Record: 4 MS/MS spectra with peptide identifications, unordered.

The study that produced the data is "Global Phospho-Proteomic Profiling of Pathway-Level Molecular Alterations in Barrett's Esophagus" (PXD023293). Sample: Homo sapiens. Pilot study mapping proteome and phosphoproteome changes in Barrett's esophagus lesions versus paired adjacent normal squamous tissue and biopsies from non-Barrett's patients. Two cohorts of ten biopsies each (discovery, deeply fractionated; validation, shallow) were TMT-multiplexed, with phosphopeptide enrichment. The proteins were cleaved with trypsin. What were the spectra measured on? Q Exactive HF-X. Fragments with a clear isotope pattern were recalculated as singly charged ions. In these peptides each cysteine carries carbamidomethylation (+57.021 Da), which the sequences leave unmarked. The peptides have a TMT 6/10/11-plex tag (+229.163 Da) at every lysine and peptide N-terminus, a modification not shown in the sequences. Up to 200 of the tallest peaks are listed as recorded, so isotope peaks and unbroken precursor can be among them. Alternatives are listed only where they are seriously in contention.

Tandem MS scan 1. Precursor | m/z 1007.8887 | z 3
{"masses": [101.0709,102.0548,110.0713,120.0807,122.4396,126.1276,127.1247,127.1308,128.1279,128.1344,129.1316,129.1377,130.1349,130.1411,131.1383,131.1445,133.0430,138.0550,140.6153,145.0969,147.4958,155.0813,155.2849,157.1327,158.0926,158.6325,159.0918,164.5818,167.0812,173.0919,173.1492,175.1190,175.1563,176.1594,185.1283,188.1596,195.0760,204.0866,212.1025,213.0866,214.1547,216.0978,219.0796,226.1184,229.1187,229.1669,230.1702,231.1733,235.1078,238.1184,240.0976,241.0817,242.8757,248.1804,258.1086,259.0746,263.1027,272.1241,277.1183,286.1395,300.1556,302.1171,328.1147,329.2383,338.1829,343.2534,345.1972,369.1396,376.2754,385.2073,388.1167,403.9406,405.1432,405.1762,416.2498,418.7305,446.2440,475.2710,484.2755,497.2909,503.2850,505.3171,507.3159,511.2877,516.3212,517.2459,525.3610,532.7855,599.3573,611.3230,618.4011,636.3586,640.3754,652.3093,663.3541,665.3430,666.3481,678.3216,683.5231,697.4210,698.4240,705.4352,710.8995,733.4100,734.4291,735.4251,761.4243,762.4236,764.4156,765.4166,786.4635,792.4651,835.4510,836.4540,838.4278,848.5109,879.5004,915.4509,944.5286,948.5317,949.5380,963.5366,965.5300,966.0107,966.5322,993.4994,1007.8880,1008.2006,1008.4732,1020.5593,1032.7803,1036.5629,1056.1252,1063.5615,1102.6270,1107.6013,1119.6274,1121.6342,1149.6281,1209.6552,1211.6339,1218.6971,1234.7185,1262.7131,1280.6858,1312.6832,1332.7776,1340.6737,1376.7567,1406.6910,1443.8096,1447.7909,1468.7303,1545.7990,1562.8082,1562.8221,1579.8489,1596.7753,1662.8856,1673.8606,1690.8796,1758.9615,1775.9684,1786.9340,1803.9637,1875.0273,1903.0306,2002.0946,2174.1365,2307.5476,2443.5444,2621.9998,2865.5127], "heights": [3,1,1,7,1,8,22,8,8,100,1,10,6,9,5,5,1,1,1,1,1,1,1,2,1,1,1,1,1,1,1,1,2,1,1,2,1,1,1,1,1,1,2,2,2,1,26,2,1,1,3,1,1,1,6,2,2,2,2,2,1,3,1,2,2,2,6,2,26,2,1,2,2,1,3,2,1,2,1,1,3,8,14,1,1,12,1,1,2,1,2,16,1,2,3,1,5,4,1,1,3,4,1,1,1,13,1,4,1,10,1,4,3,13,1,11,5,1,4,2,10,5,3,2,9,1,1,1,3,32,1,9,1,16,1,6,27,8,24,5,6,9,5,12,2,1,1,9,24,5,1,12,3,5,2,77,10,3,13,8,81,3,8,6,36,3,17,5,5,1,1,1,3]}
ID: DGDKFQINADQLVVGDLVEMK 0.99
Formula: C125[13C]12H224N29[15N]3O41S; Intensity explained: 72%; Species: Homo sapiens; Precursor neutral mass: 3020.644 Da
What each peak is: 128.1344: reporter, 1690.8796: b11, 1562.8221: b10, 1803.9637: b12, 1020.5593: y7, 1119.6274: y8, 230.1702: whole tag, 376.2754: y1, 1149.6281: b6, 1376.7567: b8, 127.1247: reporter, 1903.0306: b13, 636.3586: y3, 507.3159: y2, 735.4251: y4, 1662.8856: a11, 1262.7131: b7, 1447.7909: b9, 517.2459: b3, 848.5109: y5, 129.1377: reporter, 1218.6971: y9, 130.1411: reporter, 1775.9684: a12, 1673.8606: b11-NH3, 128.1279: reporter, 1121.6342: a6, 126.1276: reporter, 127.1308: reporter, 120.0807: F immonium, 1786.9340: b12-NH3, 345.1972: b1, 130.1349: reporter, 963.5366: y6, 131.1445: reporter, 2002.0946: b14, 131.1383: reporter, 1545.7990: b10-NH3, 2174.1365: b16, 1234.7185: a7, 1875.0273: a13, 416.2498: y5-NH3^2, 101.0709: Q immonium, 231.1733: whole tag+i, 229.1187: DL internal, 272.1241: VGD internal, 385.2073: VGDL internal, 286.1395: GDL internal, 511.2877: b5^2, 129.1316: reporter, 1007.8880: p^3, 102.0548: E immonium

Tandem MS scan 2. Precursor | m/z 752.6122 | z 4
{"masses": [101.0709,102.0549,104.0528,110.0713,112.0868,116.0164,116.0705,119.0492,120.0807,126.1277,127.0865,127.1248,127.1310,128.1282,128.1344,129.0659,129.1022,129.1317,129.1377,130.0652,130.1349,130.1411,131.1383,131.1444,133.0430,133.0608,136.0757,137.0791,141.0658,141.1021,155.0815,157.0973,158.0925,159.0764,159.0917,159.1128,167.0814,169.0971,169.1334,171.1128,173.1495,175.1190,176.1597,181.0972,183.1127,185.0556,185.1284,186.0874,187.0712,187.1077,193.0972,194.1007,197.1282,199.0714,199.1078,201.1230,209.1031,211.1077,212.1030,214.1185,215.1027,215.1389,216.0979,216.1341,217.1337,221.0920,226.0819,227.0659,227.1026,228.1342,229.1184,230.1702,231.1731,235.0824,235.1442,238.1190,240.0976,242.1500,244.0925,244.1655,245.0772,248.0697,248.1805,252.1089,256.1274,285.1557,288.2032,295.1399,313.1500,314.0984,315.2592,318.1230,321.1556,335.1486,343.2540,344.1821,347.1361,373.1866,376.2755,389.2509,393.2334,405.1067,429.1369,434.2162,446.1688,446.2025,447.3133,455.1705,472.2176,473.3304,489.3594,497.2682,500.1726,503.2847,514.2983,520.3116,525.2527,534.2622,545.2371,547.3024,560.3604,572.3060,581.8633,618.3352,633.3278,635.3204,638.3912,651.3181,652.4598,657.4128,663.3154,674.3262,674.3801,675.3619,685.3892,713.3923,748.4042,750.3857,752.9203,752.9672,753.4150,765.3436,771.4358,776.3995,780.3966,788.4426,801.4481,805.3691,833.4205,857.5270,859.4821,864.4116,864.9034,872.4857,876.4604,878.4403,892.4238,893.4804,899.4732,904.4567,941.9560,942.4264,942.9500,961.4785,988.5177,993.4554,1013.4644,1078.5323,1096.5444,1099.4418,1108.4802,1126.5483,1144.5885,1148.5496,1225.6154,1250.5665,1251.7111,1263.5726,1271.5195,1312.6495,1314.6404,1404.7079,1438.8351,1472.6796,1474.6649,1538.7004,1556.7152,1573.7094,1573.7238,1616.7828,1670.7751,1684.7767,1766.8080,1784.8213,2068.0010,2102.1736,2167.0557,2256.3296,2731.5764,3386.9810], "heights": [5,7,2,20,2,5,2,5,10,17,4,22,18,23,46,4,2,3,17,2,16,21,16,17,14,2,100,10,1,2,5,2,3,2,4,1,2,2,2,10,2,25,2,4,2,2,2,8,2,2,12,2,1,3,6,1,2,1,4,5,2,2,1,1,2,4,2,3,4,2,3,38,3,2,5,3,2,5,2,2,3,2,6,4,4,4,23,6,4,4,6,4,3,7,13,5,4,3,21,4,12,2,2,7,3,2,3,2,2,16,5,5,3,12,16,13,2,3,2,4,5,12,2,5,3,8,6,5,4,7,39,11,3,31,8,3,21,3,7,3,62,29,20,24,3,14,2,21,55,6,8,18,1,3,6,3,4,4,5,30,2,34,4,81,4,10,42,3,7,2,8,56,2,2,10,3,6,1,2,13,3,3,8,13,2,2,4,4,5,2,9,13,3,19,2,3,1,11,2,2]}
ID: ICCIGAGYVGGPTCSVIAHMCPEIR 0.99
Formula: C124[13C]4H208N35[15N]O37S5; Intensity explained: 65%; Species: Homo sapiens; Precursor neutral mass: 3006.420 Da
What each peak is: 136.0757: Y immonium, 961.4785: b7, 1126.5483: y9, 833.4205: b5, 128.1344: reporter, 1013.4644: y8, 663.3154: b3, 230.1702: whole tag, 942.4264: y7, 904.4567: b6, 175.1190: y1, 776.3995: b4, 288.2032: y2, 128.1282: reporter, 127.1248: reporter, 748.4042: a4, 805.3691: y6, 130.1411: reporter, 110.0713: H immonium, 1784.8213: y16, 127.1310: reporter, 864.4116: y15^2, 131.1444: reporter, 126.1277: reporter, 129.1377: reporter, 514.2983: y4, 131.1383: reporter, 130.1349: reporter, 133.0430: C(cam) immonium, 1472.6796: y12, 343.2540: b1, 1312.6495: y11, 503.2847: b2, 193.0972: GY-CO internal, 674.3262: y5, 1225.6154: y10, 171.1128: IG internal, 137.0791: Y immonium+i, 1670.7751: y14, 186.0874: GAG internal, 635.3204: a3, 102.0549: E immonium, 199.1078: PT internal, 315.2592: a1, 876.4604: a6, 101.0709: GA-CO internal, 1573.7238: y13, 214.1185: VGG internal, 155.0815: GP internal, 497.2682: y4-NH3, 242.1500: IGA internal, 129.0659: GA internal, 127.0865: GP-CO internal, 313.1500: GGPT internal, 221.0920: GY internal, 227.1026: PE internal, 347.1361: CSV internal, 181.0972: PT-H2O internal, 212.1030: GGP internal, 256.1274: GPT internal, 231.1731: whole tag+i, 158.0925: y1-NH3, 129.1317: reporter, 1766.8080: y16-H2O, 446.1688: PTCS internal, 238.1190: GPT-H2O internal, 500.1726: AHMC internal, 157.0973: VG internal, 525.2527: y13^3, 209.1031: AH internal, 169.0971: SV-H2O internal, 248.0697: CS internal, 545.2371: PTCSV internal, 129.1022: VG-CO internal, 112.0868: R-NH3 immonium, 187.1077: SV internal, 429.1369: HMC internal, 104.0528: M immonium, 185.1284: IA internal, 194.1007: GY-CO internal+i, 159.1128: SV-CO internal

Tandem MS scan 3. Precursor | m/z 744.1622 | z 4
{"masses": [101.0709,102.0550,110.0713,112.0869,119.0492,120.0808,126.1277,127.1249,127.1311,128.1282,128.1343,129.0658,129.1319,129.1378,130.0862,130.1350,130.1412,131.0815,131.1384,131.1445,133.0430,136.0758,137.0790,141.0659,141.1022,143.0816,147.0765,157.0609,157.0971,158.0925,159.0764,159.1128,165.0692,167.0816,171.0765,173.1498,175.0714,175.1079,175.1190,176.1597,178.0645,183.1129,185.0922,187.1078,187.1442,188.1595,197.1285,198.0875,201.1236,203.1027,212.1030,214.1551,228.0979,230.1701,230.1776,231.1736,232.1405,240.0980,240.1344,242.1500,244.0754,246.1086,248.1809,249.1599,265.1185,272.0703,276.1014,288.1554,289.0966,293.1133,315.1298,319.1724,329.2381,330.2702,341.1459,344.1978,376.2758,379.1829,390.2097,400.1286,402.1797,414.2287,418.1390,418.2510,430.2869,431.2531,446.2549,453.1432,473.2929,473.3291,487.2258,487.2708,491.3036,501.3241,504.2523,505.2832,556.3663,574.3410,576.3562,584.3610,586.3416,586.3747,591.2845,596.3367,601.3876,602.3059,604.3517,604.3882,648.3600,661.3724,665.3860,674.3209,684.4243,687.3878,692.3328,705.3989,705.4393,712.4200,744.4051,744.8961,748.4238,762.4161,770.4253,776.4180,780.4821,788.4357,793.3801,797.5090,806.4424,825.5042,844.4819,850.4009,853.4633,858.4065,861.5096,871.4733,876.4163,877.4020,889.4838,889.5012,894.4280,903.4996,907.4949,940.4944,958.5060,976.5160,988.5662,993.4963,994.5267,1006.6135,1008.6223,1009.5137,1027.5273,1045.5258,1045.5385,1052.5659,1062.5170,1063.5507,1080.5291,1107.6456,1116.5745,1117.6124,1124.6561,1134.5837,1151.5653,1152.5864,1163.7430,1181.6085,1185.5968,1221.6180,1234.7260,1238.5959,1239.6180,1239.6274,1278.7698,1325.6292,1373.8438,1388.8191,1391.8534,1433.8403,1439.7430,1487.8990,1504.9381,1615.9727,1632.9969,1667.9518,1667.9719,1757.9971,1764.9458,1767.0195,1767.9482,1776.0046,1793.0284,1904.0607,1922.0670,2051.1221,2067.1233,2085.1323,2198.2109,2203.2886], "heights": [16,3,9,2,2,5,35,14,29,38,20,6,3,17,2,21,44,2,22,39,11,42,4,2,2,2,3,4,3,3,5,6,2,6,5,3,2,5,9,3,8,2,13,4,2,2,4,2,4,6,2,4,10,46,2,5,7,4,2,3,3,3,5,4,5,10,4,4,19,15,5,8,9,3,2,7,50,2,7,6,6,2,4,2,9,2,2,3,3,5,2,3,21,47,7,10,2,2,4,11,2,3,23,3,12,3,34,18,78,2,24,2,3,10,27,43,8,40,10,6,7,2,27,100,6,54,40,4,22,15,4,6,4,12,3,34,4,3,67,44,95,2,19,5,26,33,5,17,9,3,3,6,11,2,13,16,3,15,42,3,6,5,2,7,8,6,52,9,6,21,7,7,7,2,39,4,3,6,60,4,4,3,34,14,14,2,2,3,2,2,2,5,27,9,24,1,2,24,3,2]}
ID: VTAM[Oxidation]QLYECQLIDKTTLDK 0.99
Formula: C122[13C]12H224N27[15N]3O40S2; Intensity explained: 50%; Species: Homo sapiens; Precursor neutral mass: 2972.620 Da
What each peak is: 776.4180: b5, 648.3600: b4, 1391.8534: y8, 1163.7430: y6, 376.2758: y1, 501.3241: b3, 230.1701: whole tag, 130.1412: reporter, 889.5012: b6, 136.0758: Y immonium, 712.4200: b5-CH4SO, 1278.7698: y7, 131.1445: reporter, 128.1282: reporter, 126.1277: reporter, 1504.9381: y9, 127.1311: reporter, 1793.0284: y11, 1922.0670: y12, 2085.1323: y13, 131.1384: reporter, 130.1350: reporter, 491.3036: y2, 128.1343: reporter, 604.3882: y3, 129.1378: reporter, 101.0709: Q immonium, 1052.5659: b7, 825.5042: b6-CH4SO, 1615.9727: y10-NH3, 127.1249: reporter, 1632.9969: y10, 133.0430: C(cam) immonium, 584.3610: b4-CH4SO, 1904.0607: y12-H2O, 329.2381: b1, 430.2869: b2, 1181.6085: b8, 705.4393: y4, 748.4238: a5, 402.1797: CQL internal, 400.1286: ECQ-H2O internal, 988.5662: b7-CH4SO, 1117.6124: b8-CH4SO, 473.3291: a3, 1776.0046: y11-NH3, 231.1736: whole tag+i, 137.0790: Y immonium+i, 418.1390: ECQ internal, 473.2929: y2-H2O, 861.5096: a6, 129.1319: reporter, 453.1432: YEC internal, 1373.8438: y8-H2O, 586.3747: y3-H2O, 1487.8990: y9-NH3, 102.0550: E immonium, 2198.2109: y14, 574.3410: DKT internal, 2067.1233: y13-H2O

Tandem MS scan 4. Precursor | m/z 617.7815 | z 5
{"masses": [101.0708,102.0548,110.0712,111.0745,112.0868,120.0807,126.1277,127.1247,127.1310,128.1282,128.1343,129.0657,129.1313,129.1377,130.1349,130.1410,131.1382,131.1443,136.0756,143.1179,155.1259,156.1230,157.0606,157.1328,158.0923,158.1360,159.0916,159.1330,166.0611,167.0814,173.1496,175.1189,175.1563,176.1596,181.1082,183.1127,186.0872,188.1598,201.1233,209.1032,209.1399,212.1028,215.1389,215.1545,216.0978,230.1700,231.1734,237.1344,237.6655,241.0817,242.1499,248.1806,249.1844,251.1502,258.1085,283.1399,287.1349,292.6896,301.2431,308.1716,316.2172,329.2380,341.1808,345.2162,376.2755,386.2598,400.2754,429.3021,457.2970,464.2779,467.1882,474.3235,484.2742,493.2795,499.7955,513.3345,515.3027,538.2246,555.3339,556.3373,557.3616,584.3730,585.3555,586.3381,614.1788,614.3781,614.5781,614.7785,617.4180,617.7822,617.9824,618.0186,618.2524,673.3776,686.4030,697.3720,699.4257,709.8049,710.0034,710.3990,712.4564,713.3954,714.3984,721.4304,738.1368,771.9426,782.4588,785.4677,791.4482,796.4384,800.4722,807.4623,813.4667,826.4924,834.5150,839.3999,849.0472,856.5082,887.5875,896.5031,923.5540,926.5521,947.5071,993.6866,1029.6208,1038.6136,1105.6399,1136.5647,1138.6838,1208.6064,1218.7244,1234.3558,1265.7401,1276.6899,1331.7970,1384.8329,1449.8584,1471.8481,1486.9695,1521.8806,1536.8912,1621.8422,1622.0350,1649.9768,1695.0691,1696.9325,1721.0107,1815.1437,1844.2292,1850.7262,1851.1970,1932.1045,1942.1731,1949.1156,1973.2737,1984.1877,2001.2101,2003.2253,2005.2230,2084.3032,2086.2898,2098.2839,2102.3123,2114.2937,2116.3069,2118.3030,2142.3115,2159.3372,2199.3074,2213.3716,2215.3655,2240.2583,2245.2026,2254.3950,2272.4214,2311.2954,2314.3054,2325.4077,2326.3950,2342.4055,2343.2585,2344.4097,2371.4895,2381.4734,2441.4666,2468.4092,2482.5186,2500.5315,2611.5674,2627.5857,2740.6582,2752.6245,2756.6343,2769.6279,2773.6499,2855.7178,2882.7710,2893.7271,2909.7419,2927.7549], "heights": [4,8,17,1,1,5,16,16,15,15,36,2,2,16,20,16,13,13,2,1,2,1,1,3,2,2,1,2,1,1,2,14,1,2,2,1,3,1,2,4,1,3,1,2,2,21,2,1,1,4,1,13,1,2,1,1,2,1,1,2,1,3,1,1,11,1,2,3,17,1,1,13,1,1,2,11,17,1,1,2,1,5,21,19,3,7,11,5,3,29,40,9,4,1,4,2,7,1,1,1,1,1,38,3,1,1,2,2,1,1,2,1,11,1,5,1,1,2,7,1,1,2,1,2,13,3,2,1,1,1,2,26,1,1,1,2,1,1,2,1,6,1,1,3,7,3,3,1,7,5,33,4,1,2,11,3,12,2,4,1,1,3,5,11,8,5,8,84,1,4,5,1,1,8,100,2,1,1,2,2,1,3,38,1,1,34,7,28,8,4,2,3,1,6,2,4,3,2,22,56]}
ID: NLQEVLGEEKLKEILKER 0.99
Formula: C127[13C]16H246N30[15N]4O39; Intensity explained: 56%; Species: Homo sapiens; Precursor neutral mass: 3083.871 Da
What each peak is: 2272.4214: y13, 2159.3372: y12, 617.9824: p^5+i, 714.3984: b4, 2371.4895: y14, 128.1343: reporter, 617.7822: p^5, 2500.5315: y15, 230.1700: whole tag, 585.3555: b3, 130.1349: reporter, 457.2970: b2, 129.1377: reporter, 127.1247: reporter, 126.1277: reporter, 130.1410: reporter, 128.1282: reporter, 127.1310: reporter, 175.1189: y1, 131.1443: reporter, 131.1382: reporter, 813.4667: b5, 614.5781: p-NH3^5+i, 1973.2737: y10, 2142.3115: y12-NH3, 2254.3950: y13-H2O, 102.0548: E immonium, 2611.5674: y16-NH3, 614.3781: p-NH3^5, 2482.5186: y15-H2O, 1844.2292: y9, 887.5875: y5, 614.7785: p-NH3^5+2i, 2102.3123: y11, 101.0708: Q immonium, 686.4030: a4, 614.1788: p-H2O^5, 429.3021: a2, 697.3720: b4-NH3, 2893.7271: b17-NH3, 158.0923: y1-NH3, 856.5082: b11^2, 287.1349: y2-NH3, 129.1313: reporter, 926.5521: b6, 231.1734: whole tag+i, 785.4677: a5, 1486.9695: y8, 258.1085: QE internal, 791.4482: b10-NH3^2, 112.0868: R-NH3 immonium, 557.3616: a3, 242.1499: LQ internal, 316.2172: a1, 2084.3032: y11-H2O, 796.4384: b5-NH3